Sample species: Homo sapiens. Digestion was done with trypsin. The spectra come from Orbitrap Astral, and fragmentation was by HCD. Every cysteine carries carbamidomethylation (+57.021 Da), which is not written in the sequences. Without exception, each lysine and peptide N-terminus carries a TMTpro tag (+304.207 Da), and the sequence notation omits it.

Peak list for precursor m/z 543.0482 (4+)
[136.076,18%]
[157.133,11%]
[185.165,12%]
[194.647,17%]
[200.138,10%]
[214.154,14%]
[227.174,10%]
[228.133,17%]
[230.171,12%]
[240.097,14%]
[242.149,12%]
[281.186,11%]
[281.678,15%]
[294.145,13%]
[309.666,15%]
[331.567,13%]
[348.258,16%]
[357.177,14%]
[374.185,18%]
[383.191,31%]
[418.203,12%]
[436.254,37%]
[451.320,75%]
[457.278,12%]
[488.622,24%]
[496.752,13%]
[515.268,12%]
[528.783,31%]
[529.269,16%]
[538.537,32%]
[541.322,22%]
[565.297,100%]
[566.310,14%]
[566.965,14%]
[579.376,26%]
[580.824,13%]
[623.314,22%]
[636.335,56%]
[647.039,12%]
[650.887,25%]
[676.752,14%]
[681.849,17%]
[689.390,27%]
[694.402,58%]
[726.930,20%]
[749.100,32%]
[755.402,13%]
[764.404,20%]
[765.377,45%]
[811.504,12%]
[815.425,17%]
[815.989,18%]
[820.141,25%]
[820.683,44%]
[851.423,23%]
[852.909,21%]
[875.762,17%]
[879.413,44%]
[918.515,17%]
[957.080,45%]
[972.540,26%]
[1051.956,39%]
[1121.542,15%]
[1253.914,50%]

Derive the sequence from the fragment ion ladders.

Converting the precursor at m/z 543.0482 (4+) to neutral mass gives 2168.164 Da.

y fragments, read from the C-terminus, starting with one water and one proton (19.018):
y1 451.320: +432.302 = K(+304.21)
y2 579.376: +128.056 = Q
y3 694.402: +115.026 = D
Final y -> MH+: 1474.77 = a gap, not read here

b ions: N-terminus first, starting mass one proton (1.007):
b1 436.254: +435.247 = M with the terminal +304.21
b2 565.297: +129.043 = E
b3 636.335: +71.038 = A
b4 765.377: +129.042 = E
b5 879.413: +114.036 = N
b7 1121.542: +242.129 = a gap, perhaps E + L/I

Between the cleavages of b 1121.542 and y 694.402, by the precursor mass: 354.23 = a gap, not read here

The steps fix MEAEN(242.129 Da)(354.23 Da)DQK, where a mass stands for residues that they leave open.

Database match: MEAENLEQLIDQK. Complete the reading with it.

LE weighs 242.127, for the gap of 242.129.
QLI weighs 354.227, for the gap of 354.23.
The whole peptide comes to 2168.164 Da, against 2168.164 measured.

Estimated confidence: secure, 99%
Interpreted peaks: 451.32 y1; 579.38 y2; 694.40 y3; 436.25 b1; 565.30 b2; 636.34 b3; 765.38 b4; 879.41 b5; 1121.54 b7; 281.68 y2-NH3++; 580.82 y7-NH3++; 851.42 a5; 538.54 parent-H2O++++; 357.18 int. ENL